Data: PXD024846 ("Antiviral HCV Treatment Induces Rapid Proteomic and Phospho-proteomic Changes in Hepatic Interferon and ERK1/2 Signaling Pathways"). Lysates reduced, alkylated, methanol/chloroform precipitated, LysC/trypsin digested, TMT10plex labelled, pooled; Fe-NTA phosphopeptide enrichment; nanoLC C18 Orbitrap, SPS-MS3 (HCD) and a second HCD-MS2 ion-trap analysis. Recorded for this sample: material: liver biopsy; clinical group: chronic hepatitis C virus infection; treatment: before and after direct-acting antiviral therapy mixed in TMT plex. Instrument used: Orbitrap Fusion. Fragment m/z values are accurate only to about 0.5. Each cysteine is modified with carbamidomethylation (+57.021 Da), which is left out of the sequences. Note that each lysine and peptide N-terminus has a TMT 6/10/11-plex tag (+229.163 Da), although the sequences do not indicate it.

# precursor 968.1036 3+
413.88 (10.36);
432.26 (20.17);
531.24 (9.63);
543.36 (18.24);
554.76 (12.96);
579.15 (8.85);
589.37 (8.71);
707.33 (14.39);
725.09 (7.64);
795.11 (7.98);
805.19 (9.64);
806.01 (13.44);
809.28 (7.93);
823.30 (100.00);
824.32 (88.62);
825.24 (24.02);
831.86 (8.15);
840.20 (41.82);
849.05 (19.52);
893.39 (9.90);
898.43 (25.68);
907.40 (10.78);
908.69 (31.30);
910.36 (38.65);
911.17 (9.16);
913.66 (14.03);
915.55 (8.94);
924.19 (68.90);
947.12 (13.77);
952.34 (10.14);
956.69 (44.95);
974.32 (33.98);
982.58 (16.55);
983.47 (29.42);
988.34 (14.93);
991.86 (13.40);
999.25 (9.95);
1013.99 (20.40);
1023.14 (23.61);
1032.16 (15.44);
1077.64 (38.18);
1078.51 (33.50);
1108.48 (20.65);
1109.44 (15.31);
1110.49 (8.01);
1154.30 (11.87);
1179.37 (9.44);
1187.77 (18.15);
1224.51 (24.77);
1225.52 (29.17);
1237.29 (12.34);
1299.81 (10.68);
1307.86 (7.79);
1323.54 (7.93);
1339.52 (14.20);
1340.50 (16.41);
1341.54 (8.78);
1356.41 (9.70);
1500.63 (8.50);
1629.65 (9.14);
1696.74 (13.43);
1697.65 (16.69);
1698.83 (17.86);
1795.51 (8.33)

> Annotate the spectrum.
432.26: y4, 579.15: y5 +M[+15.9949], 823.30: y7 +PF, 910.36: y8 +S, 1108.48: y10 +PT, 554.76: y10^2, 840.20: y14^2, 913.66: y15^2 +F, 543.36: b3 +ALE, 907.40: b6 +YSN, 1077.64: b8 +GI, 1224.51: b9 +F, 1339.52: b10 +D, 1307.86: b21^2, 893.39: y8-17, 589.37: y11-98^2, 1696.74: b13-98, 849.05: b13-98^2, 991.86: b16-98^2, 911.17: y8 13C, 1109.44: y10 13C, 1697.65: b13-98 13C

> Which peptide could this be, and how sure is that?
ALEYSNGIFDCQS[+79.9663]PTSPFM[+15.9949]GSLR
Conf.: confident, 99%

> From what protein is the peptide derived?
Liprin-beta-1 (PPFIBP1, Q86W92), residues 25 to 47.

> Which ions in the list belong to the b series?
b3, b6, b8, b9, b10 and b21.

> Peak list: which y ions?
y4, y5, y7, y8, y10, y14 and y15.

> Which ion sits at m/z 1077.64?
m/z: 1077.64 | Ion: b8 | Description: the first 8 residues (ALEYSNGI), charge 1+